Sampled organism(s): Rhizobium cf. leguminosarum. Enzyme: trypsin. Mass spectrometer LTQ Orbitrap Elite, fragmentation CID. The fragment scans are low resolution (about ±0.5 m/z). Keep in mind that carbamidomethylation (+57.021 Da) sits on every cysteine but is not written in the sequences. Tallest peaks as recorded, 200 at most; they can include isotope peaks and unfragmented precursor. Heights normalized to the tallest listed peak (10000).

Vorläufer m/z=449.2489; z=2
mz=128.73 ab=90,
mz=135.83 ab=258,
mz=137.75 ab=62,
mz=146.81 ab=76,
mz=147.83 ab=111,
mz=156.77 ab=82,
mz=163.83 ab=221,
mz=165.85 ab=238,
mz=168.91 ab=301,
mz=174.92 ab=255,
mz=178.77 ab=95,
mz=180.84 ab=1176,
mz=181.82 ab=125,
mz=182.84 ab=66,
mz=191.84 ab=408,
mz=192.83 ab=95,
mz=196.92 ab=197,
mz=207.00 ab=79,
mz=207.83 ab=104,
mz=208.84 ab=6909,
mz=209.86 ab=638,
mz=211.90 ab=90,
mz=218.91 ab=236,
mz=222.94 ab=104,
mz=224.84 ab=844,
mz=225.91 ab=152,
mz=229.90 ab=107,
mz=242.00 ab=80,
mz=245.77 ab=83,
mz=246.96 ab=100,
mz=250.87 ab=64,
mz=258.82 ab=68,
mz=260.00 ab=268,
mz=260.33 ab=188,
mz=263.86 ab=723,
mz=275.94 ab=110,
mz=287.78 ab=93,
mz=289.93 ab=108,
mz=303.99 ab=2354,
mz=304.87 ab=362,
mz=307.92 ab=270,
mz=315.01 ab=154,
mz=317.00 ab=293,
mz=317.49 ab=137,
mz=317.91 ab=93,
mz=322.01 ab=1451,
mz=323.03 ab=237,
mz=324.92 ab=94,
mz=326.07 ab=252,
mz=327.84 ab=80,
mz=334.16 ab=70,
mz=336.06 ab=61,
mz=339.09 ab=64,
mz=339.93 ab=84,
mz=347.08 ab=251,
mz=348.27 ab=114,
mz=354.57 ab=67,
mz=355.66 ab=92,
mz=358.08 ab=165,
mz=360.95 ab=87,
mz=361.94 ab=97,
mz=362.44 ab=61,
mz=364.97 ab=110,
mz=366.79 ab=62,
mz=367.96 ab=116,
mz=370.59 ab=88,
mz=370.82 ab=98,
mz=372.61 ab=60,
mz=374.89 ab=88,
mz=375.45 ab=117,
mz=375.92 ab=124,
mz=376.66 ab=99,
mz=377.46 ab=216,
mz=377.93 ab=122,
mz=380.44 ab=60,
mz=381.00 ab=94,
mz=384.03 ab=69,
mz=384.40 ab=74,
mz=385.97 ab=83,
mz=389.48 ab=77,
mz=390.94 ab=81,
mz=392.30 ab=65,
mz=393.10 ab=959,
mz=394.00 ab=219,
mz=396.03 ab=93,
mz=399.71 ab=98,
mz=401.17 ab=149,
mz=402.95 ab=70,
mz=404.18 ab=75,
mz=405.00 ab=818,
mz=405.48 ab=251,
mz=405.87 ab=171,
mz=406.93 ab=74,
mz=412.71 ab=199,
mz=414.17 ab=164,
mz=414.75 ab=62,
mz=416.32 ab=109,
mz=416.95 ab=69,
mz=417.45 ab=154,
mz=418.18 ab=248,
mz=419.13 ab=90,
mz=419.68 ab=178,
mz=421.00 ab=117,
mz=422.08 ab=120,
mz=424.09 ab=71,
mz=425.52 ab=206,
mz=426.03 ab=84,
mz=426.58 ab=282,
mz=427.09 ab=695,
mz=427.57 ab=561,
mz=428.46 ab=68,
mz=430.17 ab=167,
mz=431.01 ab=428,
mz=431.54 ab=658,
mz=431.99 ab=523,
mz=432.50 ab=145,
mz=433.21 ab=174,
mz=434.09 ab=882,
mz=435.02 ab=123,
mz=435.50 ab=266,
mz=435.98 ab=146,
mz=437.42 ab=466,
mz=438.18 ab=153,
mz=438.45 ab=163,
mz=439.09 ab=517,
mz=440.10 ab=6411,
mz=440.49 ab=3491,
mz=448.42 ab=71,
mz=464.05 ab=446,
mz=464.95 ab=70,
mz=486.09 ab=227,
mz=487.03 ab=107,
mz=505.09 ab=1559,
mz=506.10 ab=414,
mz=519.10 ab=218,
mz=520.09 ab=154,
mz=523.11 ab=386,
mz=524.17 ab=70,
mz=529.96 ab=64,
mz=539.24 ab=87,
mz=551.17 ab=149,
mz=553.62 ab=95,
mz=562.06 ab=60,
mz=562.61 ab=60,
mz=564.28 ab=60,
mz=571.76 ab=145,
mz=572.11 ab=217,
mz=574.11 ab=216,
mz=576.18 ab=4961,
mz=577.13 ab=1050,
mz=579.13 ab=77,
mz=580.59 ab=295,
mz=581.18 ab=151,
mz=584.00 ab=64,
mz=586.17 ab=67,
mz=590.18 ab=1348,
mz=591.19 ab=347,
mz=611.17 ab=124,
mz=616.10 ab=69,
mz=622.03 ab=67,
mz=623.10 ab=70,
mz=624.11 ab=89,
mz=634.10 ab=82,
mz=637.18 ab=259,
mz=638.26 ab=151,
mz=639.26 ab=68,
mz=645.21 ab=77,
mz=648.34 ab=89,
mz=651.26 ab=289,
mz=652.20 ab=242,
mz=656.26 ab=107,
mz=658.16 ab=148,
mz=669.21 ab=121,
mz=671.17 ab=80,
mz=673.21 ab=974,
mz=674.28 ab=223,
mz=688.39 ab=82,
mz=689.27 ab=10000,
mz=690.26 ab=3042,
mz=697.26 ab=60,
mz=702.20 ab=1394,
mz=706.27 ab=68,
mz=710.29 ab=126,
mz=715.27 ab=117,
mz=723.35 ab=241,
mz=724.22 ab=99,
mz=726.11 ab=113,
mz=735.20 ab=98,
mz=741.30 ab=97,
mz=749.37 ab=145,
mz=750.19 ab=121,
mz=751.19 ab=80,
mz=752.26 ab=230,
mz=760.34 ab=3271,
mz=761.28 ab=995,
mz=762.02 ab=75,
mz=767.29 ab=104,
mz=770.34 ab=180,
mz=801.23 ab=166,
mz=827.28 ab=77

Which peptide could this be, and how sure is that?
HALAASATR
Probability: 0.99

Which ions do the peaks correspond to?
- y1 +R, 174.92
- y3 +AT, 347.08
- y4 +S, 434.09
- y5 +A, 505.09
- y6 +A, 576.18
- y7 +L, 689.27
- y8 +A, 760.34
- b2 +HA, 208.84
- b3 +L, 322.01
- b4 +A, 393.10
- b5 +A, 464.05
- b8 +SAT, 723.35
- b3-H2O, 303.99
- a2, 180.84
- precursor-H2O²⁺, 440.10
- b4 13C, 394.00
- y4 13C, 435.02
- b5 13C, 464.95
- y5 13C, 506.10
- y6 13C, 577.13
- y7 13C, 690.26
- b8 13C, 724.22
- y8 13C, 761.28

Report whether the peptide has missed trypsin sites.
Count: 0.

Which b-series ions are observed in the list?
b2, b3, b4, b5 and b8.

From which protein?
Aspartate aminotransferase (A4A59_16555, A0A154IK15, Rhizobium leguminosarum), residues 251 to 259; the same sequence is also encoded elsewhere (other genes: 18).